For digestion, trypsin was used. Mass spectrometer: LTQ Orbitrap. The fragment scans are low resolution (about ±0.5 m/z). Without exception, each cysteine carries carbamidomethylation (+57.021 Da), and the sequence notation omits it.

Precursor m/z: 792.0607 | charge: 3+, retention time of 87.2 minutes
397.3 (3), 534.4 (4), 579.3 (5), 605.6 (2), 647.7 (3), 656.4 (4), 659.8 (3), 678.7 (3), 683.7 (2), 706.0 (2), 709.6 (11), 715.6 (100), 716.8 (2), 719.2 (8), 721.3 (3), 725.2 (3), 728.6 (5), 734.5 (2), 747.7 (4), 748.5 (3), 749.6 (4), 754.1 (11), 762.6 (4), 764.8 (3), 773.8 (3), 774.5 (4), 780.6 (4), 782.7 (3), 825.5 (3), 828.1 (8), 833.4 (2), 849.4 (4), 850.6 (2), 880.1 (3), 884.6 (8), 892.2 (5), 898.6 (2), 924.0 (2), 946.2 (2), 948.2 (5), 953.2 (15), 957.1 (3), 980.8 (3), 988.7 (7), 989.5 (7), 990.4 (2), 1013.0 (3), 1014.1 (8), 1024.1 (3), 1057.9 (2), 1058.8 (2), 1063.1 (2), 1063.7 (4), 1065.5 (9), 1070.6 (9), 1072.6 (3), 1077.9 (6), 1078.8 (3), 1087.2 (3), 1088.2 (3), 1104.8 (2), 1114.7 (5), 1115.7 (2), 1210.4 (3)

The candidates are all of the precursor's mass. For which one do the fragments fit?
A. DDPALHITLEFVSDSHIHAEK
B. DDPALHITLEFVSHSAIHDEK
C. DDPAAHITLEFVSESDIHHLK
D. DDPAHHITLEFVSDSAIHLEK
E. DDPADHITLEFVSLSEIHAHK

C fits best. b and y ions matched to peaks: 8 for A, 6 for B, 20 for C, 4 for D and 8 for E.

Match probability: 0.99
Annotation: y(3) = 397.3; y(4) = 534.4; y(6) = 762.6; y(7) = 849.4; y(9) = 1065.5; y(14)^2 = 828.1; y(15)^2 = 884.6; y(16)^2 = 953.2; y(17)^2 = 988.7; y(19)^2 = 1072.6; y(19)^3 = 715.6; y(20)^3 = 754.1; y(19)-H2O^3 = 709.6; y(7) 13C = 850.6